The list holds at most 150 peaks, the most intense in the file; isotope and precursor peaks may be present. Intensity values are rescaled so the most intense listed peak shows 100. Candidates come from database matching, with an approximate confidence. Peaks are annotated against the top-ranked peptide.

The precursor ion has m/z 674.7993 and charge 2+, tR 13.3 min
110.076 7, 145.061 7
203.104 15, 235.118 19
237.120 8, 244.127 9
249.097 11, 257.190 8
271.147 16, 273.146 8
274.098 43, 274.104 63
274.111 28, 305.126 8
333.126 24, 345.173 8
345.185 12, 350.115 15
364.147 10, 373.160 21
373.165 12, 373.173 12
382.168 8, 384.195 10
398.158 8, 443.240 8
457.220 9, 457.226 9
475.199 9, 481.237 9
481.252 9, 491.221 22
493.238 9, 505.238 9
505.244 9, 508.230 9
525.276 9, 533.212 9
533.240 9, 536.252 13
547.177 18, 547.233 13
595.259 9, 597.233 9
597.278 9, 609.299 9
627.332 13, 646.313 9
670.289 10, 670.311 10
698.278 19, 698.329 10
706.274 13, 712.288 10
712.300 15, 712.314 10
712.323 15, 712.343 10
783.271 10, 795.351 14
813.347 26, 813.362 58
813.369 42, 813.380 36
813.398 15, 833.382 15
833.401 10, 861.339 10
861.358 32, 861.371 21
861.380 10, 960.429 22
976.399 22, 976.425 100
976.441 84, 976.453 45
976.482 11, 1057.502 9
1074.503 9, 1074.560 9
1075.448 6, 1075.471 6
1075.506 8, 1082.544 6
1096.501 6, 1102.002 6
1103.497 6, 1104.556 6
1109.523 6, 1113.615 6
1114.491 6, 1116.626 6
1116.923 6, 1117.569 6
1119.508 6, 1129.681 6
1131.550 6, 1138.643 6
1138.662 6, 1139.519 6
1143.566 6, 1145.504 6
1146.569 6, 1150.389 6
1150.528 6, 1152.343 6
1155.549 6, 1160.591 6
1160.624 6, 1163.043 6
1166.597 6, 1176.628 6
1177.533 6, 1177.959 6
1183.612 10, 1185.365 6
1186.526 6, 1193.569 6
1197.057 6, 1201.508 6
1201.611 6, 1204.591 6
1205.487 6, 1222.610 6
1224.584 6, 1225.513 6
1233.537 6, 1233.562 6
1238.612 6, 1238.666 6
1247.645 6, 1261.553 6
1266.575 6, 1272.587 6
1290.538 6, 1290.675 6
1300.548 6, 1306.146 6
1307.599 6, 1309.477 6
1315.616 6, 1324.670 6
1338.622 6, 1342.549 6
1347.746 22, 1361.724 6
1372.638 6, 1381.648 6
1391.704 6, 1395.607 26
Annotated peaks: 145.061 = b_2; 235.118 = y_2-H2O; 274.104 = b_3; 333.126 = internal-TCQ; 345.173 = a_4; 373.173 = b_4; 382.168 = y_3; 481.237 = y_4; 493.238 = internal-EVYT; 609.299 = y_5; 712.314 = y_6; 795.351 = y_7-H2O; 813.362 = y_7; 976.425 = y_8; 1057.502 = y_9-H2O; 1075.471 = y_9; 1186.526 = y_10-H2O; 1233.537 = b_11; 1261.553 = y_11
Call: SGEVYTCQVEHP (prob. 99%)
Calculated mass: 1347.5765 Da | Intensity explained: 21% | Observed mass: 1347.584 Da

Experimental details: Derived from Homo sapiens. The sample: run type: fraction series; strain: IHW09093; material: HLA-homozygous B lymphoblastoid cells; medium: RPMI with 15% fetal bovine serum and sodium pyruvate; extract: HLA-DQ-bound peptides (SPVL3 antibody affinity eluate); fraction: RP-HPLC fraction 19. No protease was used to prepare these peptides. MS used: TripleTOF 5600.